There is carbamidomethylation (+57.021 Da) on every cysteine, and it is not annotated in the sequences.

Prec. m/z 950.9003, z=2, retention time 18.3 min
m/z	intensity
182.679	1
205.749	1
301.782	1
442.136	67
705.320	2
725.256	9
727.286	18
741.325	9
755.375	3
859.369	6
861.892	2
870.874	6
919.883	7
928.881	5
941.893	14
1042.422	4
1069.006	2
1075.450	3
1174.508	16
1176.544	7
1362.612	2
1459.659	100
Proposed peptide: AATTGTSDVSERPADGPSC plus a sodium ion in place of a proton (+21.982 Da), site not determined - toss-up
Observed mass: 1899.786 Da
Matched peaks: 727.286: b8 | 741.325: b15 2+ | 859.369: y8 | 861.892: b18 2+ | 941.893: precursor-H2O 2+ | 1042.422: b11 | 1075.450: y10 | 1174.508: y11

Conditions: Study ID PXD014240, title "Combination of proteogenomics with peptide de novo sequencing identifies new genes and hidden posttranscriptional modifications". Organism(s): Sordaria macrospora. Sample details: strain: R19027 (wild type); genotype: wild type; genome: PRJNA391581; material: mycelium; time: 7 days; medium: BMM liquid medium; method: trypsin digestion, pH 8. Protein cleavage by trypsin.